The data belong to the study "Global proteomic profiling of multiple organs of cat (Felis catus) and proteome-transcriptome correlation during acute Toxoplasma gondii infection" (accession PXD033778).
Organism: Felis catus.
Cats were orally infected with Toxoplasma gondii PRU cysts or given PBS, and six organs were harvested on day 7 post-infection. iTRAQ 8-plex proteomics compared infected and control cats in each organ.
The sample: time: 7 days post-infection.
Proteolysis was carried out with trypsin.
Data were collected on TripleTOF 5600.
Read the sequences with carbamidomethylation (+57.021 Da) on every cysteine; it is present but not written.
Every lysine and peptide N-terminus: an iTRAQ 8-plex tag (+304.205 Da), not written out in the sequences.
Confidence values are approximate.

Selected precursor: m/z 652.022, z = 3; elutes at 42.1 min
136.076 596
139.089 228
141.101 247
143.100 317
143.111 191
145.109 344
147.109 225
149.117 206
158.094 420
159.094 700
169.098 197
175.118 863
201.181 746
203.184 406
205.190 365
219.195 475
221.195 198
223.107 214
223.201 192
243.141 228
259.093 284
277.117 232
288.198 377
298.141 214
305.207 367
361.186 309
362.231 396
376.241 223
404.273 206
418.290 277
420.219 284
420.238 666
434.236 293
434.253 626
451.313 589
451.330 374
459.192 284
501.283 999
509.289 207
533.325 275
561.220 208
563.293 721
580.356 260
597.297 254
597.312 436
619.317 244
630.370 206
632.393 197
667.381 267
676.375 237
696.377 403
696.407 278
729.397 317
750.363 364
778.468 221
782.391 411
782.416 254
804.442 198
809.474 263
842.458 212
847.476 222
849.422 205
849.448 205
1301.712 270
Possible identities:
1. EELQSTLVFEEIGR	90%
PTMs: only the fixed ones; Elemental formula: C79[13C]7H140N21[15N]O29; Bonds covered: 6 of 13; Measured neutral mass: 1953.044 Da; Order not shown by the fragments: S5-L7, V8-G13
Marked peaks:
y1-NH3 158.094
y1 175.118
b1 434.253
b2 563.293
b3 676.375
y12++ 696.377
b4 804.442
y7 849.448